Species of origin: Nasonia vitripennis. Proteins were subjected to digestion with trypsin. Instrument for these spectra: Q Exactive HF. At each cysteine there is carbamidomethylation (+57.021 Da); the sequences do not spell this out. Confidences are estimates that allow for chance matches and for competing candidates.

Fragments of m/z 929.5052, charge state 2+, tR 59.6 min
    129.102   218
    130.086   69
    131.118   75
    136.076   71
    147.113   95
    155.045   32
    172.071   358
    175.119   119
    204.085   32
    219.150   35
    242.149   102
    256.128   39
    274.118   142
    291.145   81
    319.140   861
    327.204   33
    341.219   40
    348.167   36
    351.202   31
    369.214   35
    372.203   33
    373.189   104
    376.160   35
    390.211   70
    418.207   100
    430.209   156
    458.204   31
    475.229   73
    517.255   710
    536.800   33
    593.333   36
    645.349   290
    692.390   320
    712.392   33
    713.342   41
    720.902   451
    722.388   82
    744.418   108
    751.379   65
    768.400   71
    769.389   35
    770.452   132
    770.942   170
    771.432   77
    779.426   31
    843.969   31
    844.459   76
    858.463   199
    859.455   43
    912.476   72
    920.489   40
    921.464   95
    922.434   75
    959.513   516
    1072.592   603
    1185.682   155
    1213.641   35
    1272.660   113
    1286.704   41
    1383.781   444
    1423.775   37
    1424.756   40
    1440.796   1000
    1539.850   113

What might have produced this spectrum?
1. GNFVGPTIITNVKPNMR: 99%

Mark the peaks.
1440.796 = y13 | 319.140 = b3 | 517.255 = y4 | 1072.592 = y9 | 959.513 = y8 | 720.902 = y13²⁺ | 1383.781 = y12 | 172.071 = b2 | 692.390 = y12²⁺ | 645.349 = y5 | 858.463 = y7 | 1185.682 = y10 | 175.119 = y1 | 1539.850 = y14 | 744.418 = y6 | 418.207 = b4 | 291.145 = a3 | 475.229 = b5 | 768.400 = b8-H2O | 390.211 = a4 | 920.489 = prec-H2O²⁺ | 256.128 = internal-GPT | 1423.775 = y13-NH3 | 769.389 = b8-NH3 | 1213.641 = b12 | 369.214 = internal-GPTI | 536.800 = y9²⁺ | 712.392 = y13-NH3²⁺ | 155.045 = b2-NH3 | 843.969 = y15²⁺ | 458.204 = b5-NH3

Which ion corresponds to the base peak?
The m/z 1440.796 peak is y13, meaning the last 13 residues (GPTIITNVKPNMR), charge 1+.

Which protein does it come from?
Probable methylmalonate-semialdehyde/malonate-semialdehyde dehydrogenase [acylating], mitochondrial (A0A7M7T9Z3), residues 408 to 424; it is shared, with other genes numbering 3.

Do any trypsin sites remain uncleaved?
Zero missed sites.

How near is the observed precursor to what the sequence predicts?
With a calculated m/z of 929.5038, the error comes to +1.5 ppm.